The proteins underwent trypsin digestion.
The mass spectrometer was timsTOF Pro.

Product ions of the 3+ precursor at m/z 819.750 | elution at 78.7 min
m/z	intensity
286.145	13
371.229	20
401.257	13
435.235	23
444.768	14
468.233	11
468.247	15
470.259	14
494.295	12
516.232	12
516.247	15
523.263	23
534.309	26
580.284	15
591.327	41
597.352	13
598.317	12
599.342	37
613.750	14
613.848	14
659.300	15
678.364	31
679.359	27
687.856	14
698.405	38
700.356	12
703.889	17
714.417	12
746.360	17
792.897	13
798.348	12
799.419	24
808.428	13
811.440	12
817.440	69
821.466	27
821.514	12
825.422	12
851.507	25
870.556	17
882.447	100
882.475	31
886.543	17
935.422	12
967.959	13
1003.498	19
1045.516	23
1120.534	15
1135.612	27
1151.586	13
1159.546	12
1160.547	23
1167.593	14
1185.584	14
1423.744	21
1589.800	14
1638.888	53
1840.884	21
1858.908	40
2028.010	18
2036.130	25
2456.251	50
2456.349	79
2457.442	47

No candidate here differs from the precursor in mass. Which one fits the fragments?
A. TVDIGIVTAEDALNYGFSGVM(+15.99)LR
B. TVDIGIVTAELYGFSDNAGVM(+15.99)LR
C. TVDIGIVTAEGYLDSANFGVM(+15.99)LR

The answer is A. Counting the matched b and y ions gives 14 for A, 6 for B and 6 for C.

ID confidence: 99%
Matched peaks: internal-GIVT 371.229, y3 435.235, b5-H2O 468.247, y9^2+ 523.263, y4 534.309, y10^2+ 580.284, y5 591.327, b6 599.342, y6 678.364, b7 698.405, y7 825.422, y8 882.447, y9 1045.516, y21-NH3^2+ 1120.534, y10 1159.546, b12-H2O 1167.593, b12 1185.584, y17-H2O 1840.884, y17 1858.908